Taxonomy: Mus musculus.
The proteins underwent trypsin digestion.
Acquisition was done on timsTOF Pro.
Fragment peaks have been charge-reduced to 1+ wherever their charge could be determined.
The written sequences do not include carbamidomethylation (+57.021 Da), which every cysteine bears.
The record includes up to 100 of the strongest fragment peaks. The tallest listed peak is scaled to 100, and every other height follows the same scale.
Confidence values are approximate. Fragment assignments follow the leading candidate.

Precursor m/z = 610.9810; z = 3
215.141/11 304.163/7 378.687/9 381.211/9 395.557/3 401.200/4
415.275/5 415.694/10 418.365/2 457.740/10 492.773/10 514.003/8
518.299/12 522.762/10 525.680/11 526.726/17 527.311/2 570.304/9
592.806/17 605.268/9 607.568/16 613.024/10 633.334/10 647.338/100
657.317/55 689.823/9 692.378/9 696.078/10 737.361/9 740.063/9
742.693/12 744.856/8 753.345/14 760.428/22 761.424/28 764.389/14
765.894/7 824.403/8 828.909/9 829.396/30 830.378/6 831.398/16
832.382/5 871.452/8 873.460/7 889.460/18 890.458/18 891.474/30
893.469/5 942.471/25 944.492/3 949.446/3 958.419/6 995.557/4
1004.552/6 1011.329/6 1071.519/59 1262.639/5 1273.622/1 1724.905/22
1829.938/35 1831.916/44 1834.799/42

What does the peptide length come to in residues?
The peptide is 14 residues long.

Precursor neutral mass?
Take the m/z, subtract 1.00728, multiply what remains by 3, and you get 1829.921 Da.

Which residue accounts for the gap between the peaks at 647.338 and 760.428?
The step is 113.090; leucine or isoleucine (L/I) has residue mass 113.084 and matches it.

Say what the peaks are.
304.163 = y2 | 518.299 = y3 | 647.338 = y4 | 760.428 = y5 | 889.460 = y6 | 1262.639 = y9 | 829.396 = b7 | 942.471 = b8 | 1071.519 = b9 | 592.806 = b10(2+) | 657.317 = b11(2+) | 764.389 = b12(2+) | 828.909 = b13(2+) | 871.452 = y6-H2O | 492.773 = y7-H2O(2+) | 890.458 = y6 M+1

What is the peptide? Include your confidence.
VRPSEEMIELEK(hib)ER
ID confidence: strong
Runners-up: -

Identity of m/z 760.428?
The ion y5 gives the peak at m/z 760.428; it corresponds to the last 5 residues (LEKER), charge 1+.

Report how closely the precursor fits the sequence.
Since the calculated m/z is 610.9804, the error works out to +1.0 ppm.

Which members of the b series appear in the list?
b7, b8, b9, b10, b11, b12 and b13.

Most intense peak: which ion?
m/z 647.338 = y4; the last 4 residues (EKER), charge 1+.